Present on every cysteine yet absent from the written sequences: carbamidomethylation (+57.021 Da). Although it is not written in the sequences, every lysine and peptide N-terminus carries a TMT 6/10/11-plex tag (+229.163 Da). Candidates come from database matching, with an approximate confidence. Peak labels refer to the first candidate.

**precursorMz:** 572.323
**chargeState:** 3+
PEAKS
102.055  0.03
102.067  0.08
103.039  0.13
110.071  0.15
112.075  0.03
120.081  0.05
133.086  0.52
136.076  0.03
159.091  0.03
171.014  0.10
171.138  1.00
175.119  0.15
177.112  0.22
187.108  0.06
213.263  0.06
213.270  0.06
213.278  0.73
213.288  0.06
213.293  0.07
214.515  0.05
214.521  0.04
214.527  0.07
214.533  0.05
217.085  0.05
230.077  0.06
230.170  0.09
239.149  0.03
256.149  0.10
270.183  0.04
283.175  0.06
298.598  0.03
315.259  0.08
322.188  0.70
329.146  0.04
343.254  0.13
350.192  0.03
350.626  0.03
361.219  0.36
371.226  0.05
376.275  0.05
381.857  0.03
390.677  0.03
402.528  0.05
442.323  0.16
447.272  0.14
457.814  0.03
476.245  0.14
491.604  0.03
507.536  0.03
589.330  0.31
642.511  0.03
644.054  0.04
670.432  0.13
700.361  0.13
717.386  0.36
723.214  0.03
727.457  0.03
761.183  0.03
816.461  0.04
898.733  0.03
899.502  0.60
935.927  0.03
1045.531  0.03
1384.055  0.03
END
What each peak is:
102.055 Imm-E
175.119 y1
230.077 int GGD
230.170 tag ion
315.259 a1
329.146 int VGGD
343.254 b1
350.192 y6-H2O++
361.219 y3
442.323 b2
476.245 y4
589.330 y5
670.432 b4
700.361 y6-NH3
717.386 y6
727.457 b5
816.461 y7
899.502 b7
1045.531 y10
Peptide: LVEVGGDVQLDSVR
Certainty: 0.99
PTMs: only the fixed ones | Formula: C71[13C]4H128N19[15N]O25 | Intensity explained: 36% | Protein: Galectin-7 (LGALS7, P47929) | Location: 121-134 | Order not shown by the fragments: E3-V4, G6-D7, S12-V13

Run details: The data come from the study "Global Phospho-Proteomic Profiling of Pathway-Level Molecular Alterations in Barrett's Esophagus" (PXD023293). The sample comes from Homo sapiens. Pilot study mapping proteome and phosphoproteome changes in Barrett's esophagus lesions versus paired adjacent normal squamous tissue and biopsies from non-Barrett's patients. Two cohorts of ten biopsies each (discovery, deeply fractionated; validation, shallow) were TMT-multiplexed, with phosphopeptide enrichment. Digestion enzyme: trypsin. The experiment used Q Exactive HF-X as its mass spectrometer. Fragment m/z values are singly charged equivalents where a charge could be assigned, and as recorded otherwise.